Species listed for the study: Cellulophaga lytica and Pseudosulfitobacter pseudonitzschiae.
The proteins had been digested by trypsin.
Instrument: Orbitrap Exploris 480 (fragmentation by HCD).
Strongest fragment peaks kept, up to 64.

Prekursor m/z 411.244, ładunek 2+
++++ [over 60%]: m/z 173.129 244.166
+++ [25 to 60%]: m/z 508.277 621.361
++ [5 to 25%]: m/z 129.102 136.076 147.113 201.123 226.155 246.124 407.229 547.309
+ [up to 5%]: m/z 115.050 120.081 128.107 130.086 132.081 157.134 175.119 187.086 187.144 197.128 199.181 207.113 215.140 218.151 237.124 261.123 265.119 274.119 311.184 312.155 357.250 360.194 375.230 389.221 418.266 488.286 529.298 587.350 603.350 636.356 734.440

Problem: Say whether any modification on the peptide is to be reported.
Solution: No, none.

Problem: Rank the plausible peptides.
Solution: SLITYPK, 99%

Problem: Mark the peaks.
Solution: y1-H2O = 129.102, y1-NH3 = 130.086, Y immonium = 136.076, y1 = 147.113, a2 = 173.129, int IT-CO = 187.144, int IT-H2O = 197.128, b2 = 201.123, int IT = 215.140, y2-H2O = 226.155, int TY-CO = 237.124, y2 = 244.166, int YP = 261.123, int TY = 265.119, y5²⁺ = 311.184, y3-H2O = 389.221, y3 = 407.229, y4 = 508.277, y5-H2O = 603.350, y5 = 621.361, y6 = 734.440

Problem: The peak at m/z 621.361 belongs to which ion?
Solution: The signal at m/z 621.361 corresponds to y5, namely the last 5 residues (ITYPK), charge 1+.

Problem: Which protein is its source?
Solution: Sulfite oxidase (Celly_3002, F0RCT7, Cellulophaga lytica), residues 295 to 301.

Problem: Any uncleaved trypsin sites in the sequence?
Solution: No.